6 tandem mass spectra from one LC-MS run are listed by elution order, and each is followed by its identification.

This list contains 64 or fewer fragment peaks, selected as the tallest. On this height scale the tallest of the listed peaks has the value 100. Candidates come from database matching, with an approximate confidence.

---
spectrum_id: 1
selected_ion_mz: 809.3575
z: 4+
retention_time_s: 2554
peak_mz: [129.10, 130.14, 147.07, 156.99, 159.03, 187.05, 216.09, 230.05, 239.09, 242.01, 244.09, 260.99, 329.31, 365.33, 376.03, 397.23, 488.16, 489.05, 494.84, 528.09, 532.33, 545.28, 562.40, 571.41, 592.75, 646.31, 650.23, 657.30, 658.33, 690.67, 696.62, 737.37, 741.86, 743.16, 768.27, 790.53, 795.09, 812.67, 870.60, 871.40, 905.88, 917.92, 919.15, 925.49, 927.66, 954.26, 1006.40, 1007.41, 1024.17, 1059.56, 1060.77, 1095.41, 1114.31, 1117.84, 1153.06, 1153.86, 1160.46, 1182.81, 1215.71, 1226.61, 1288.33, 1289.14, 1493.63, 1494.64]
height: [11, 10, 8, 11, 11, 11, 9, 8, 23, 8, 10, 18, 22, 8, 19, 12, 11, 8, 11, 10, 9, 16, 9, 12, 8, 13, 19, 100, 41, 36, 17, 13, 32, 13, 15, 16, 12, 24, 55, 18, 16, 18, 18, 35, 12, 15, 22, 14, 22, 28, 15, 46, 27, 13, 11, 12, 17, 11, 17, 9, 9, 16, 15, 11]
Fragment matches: 147.07 -> y1 | 260.99 -> y2 | 376.03 -> y3 | 657.30 -> y6 | 329.31 -> y6(2+) | 870.60 -> y18(2+) | 1114.31 -> y23(2+) | 954.26 -> y30(3+) | 187.05 -> b3(2+) | 216.09 -> b4(2+) | 545.28 -> b5 | 1006.40 -> b10 | 1160.46 -> b12 | 1493.63 -> b15 | 1024.17 -> b21(2+) | 1059.56 -> b22(2+) | 1095.41 -> b23(2+) | 129.10 -> y1-H2O | 244.09 -> y2-NH3 | 528.09 -> b5-NH3 | 230.05 -> a2 | 646.31 -> b6 or b13(2+) | 658.33 -> y6 iso1 | 1007.41 -> b10 iso1 | 1494.64 -> b15 iso1
Leading candidate: KEDGDTICSGPGMSDPRAGGDAADGSQPALDNK as its M+2 isotope - 95%

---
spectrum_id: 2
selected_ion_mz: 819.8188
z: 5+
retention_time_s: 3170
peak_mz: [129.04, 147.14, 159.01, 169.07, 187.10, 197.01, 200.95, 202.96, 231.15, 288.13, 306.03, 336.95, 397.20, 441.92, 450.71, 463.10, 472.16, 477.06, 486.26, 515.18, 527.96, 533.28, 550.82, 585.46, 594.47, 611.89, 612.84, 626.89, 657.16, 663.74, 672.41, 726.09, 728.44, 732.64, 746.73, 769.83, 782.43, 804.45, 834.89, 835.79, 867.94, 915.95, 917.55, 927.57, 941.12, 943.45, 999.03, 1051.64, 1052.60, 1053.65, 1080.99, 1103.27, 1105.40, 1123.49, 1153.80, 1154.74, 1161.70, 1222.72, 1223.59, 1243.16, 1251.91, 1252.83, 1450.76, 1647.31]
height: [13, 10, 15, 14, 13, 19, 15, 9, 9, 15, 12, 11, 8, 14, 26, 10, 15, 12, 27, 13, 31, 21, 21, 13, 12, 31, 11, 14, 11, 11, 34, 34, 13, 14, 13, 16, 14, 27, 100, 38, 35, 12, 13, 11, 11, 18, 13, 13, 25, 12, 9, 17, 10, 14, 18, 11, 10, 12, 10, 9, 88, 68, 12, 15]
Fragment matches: 147.14 -> y1 | 533.28 -> y5 | 804.45 -> y8 | 917.55 -> y9 | 527.96 -> y10(2+) | 1222.72 -> y12 | 611.89 -> y12(2+) | 1450.76 -> y14 | 726.09 -> y14(2+) | 1052.60 -> y20(2+) | 1103.27 -> y21(2+) | 1153.80 -> y22(2+) | 1251.91 -> y24(2+) | 834.89 -> y24(3+) | 867.94 -> y25(3+) | 450.71 -> b9(2+) | 550.82 -> b11(2+) | 594.47 -> b12(2+) | 231.15 -> y2-NH3 | 197.01 -> b2-NH3 | 943.45 -> a10 | 129.04 -> a1 or y1-H2O | 486.26 -> b10(2+) or a5 | 672.41 -> a7 or b14-H2O(2+) | 1223.59 -> y12 iso1
Leading candidate: RGGKDVSAEAESSSMVPVTTEEAKPVPMPAHIAVTPSTTK as its M+2 isotope - 90%

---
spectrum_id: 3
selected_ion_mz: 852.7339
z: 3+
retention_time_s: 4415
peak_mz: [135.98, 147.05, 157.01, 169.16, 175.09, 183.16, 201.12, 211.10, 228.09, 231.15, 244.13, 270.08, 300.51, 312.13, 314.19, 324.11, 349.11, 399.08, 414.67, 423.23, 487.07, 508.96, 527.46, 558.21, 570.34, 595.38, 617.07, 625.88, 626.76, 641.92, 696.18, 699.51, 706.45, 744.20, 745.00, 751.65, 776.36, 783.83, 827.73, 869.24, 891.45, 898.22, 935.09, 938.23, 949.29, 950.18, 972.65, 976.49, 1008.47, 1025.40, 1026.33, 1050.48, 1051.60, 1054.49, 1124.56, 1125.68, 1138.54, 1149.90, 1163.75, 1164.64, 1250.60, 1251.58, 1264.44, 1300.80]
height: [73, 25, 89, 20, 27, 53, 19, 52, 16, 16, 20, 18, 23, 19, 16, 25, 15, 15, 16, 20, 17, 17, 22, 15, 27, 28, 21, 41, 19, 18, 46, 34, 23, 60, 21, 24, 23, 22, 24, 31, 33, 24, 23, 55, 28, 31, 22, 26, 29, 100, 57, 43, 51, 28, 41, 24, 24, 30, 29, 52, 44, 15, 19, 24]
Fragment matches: 175.09 -> y1 | 595.38 -> y4 | 696.18 -> y5 | 938.23 -> y7 | 1025.40 -> y8 | 1124.56 -> y9 | 751.65 -> y12(2+) | 558.21 -> b5 | 891.45 -> b8 | 1054.49 -> b9 | 157.01 -> y1-H2O | 1008.47 -> y8-NH3 | 625.88 -> b11-H2O(2+) | 135.98 -> Y immonium | 1026.33 -> y8 iso1
Leading candidate: YAADHFSVYITYVSNQTYQER as its M+1 isotope - 99%

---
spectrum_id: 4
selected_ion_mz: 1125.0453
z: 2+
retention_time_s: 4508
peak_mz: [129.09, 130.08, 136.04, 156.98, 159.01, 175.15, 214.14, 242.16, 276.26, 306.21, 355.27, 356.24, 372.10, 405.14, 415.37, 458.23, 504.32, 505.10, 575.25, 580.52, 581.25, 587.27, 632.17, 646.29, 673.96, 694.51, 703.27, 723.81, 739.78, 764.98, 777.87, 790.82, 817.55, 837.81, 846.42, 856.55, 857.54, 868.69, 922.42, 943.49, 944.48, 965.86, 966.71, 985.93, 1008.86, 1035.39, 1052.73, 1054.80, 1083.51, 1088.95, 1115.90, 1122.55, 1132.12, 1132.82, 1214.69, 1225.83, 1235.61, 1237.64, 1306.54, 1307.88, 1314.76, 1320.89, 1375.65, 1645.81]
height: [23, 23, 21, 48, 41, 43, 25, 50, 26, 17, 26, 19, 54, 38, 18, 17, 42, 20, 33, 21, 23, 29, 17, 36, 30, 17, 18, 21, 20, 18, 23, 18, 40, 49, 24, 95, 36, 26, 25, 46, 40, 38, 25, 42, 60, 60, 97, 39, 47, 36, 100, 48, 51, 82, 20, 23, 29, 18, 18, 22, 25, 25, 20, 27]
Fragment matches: 175.15 -> y1 | 276.26 -> y2 | 405.14 -> y3 | 504.32 -> y4 | 575.25 -> y5 | 646.29 -> y6 | 856.55 -> y8 | 943.49 -> y9 | 1314.76 -> y12 | 242.16 -> b2 | 372.10 -> b3-NH3 | 458.23 -> b4-H2O | 587.27 -> b5-NH3 | 1375.65 -> b12-NH3 | 214.14 -> a2 | 1645.81 -> a15 | 1115.90 -> prec-H2O(2+) | 857.54 -> y8 iso1
Leading candidate: QLM(ox)SQSQDEELSPLAAVETR as its M+1 isotope - 98%

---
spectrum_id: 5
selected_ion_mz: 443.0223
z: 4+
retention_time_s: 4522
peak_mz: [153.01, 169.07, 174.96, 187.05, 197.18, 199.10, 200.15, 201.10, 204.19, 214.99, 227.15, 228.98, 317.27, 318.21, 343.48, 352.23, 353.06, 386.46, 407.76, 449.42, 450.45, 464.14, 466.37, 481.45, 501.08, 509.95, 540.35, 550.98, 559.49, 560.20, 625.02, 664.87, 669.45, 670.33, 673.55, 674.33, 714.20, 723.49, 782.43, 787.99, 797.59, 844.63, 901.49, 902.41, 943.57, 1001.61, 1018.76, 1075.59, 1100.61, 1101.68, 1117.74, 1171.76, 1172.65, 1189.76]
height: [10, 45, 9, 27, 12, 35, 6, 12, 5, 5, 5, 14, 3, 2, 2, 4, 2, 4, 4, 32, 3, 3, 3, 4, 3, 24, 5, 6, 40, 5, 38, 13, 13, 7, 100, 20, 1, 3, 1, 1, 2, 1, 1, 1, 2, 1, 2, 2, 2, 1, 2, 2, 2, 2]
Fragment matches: 174.96 -> y1 | 407.76 -> y6(2+) | 481.45 -> y7(2+) | 509.95 -> y8(2+) | 1117.74 -> y9 | 559.49 -> y9(2+) | 625.02 -> y10(2+) | 673.55 -> y11(2+) | 449.42 -> y11(3+) | 227.15 -> b2 | 540.35 -> y4-NH3 | 669.45 -> y5-NH3 | 1100.61 -> y9-NH3 | 199.10 -> a2 | 664.87 -> y11-NH3(2+) or y11-H2O(2+) | 670.33 -> y5-NH3 iso1 | 1101.68 -> y9-NH3 iso1
Leading candidate: LIPVPMVGFKELLRR as its M+1 isotope - 99%

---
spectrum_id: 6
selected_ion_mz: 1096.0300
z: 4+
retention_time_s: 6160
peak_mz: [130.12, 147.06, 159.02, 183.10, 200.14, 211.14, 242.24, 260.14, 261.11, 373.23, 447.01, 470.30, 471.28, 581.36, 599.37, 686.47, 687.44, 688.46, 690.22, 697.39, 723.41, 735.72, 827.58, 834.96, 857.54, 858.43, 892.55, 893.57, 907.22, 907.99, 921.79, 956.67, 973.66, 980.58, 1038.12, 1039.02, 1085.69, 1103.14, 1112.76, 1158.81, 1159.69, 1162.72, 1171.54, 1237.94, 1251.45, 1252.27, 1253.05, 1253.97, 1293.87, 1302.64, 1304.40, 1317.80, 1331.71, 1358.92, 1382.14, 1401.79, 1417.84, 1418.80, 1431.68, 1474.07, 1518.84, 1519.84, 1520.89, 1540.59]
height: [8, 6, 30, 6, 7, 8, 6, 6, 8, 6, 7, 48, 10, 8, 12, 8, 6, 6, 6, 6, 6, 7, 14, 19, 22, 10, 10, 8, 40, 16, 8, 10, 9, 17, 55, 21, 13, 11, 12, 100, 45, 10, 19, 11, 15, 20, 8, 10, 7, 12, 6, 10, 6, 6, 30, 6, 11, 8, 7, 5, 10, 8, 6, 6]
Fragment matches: 147.06 -> y1 | 260.14 -> y2 | 373.23 -> y3 | 470.30 -> y4 | 599.37 -> y5 | 827.58 -> y7 | 956.67 -> y8 | 1171.54 -> y10 | 1302.64 -> y11 | 1417.84 -> y12 | 1518.84 -> y13 | 261.11 -> b6(2+) | 857.54 -> b16(2+) | 907.22 -> b17(2+) | 980.58 -> b18(2+) | 1038.12 -> b19(2+) | 1158.81 -> b21(2+) | 1251.45 -> b22(2+) | 834.96 -> b22(3+) | 1431.68 -> b25(2+) | 130.12 -> y1-NH3 | 581.36 -> y5-H2O | 1085.69 -> b20-H2O(2+) | 159.02 -> W immonium | 471.28 -> y4 iso1 | 1418.80 -> y12 iso1 | 1519.84 -> y13 iso1
Leading candidate: AAVAAHIQEVTHNQENVFDLQWMEVTDMSQEDIEPLLK as its M+2 isotope - 90%

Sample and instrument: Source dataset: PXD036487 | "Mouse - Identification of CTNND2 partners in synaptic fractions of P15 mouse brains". The sample was taken from Mus musculus. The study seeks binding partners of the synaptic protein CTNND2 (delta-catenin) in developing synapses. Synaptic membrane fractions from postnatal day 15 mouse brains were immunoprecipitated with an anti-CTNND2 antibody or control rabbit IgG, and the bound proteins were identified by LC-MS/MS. Digestion: trypsin. Instrument = Orbitrap Fusion; fragmentation = HCD. Fragment m/z values are accurate only to about 0.5.